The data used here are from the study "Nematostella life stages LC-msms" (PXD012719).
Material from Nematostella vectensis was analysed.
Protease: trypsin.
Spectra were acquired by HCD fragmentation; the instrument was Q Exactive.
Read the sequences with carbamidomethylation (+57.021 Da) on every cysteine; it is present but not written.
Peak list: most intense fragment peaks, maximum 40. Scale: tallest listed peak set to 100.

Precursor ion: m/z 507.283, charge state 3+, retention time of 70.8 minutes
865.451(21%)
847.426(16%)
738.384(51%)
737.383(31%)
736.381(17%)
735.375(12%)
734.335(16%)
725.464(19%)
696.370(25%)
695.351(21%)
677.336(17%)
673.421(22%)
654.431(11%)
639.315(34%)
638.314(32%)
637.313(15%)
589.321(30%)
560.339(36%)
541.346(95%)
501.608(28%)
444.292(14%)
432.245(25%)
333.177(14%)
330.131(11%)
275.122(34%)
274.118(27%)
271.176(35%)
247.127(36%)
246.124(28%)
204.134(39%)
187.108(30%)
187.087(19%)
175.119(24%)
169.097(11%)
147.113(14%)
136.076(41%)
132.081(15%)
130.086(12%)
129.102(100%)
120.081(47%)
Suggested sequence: KDVDFELIKVEGK
Certainty: confident
PTMs: none
Formula: C69H114N16O22
Calculated mass: 1518.8294 Da
Bond coverage: 9 of 12
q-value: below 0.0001
Precursor neutral mass: 1518.827 Da
Stretches of unproven order: D2-V3, D4-E6
Annotation:
865.451(21%) none
847.426(16%) b7
738.384(51%) none
737.383(31%) none
736.381(17%) none
735.375(12%) none
734.335(16%) b6
725.464(19%) none
696.370(25%) y12^2+
695.351(21%) none
677.336(17%) none
673.421(22%) y6
654.431(11%) none
639.315(34%) none
638.314(32%) none
637.313(15%) none
589.321(30%) y10^2+
560.339(36%) y5
541.346(95%) none
501.608(28%) prec-17^3+
444.292(14%) none
432.245(25%) y4
333.177(14%) y3
330.131(11%) int DVD
275.122(34%) none
274.118(27%) none
271.176(35%) none
247.127(36%) none
246.124(28%) none
204.134(39%) y2
187.108(30%) y2-17
187.087(19%) none
175.119(24%) none
169.097(11%) none
147.113(14%) y1
136.076(41%) none
132.081(15%) none
130.086(12%) y1-17
129.102(100%) y1-18
120.081(47%) F immonium
Further peaks fit a co-eluting peptide: VGHASVGSVALPAVVR [z=3] - y1 (175.119), y4 (444.292), y5 (541.346), y6 (654.431), b8 (695.351), y7 (725.464), b10 (865.451)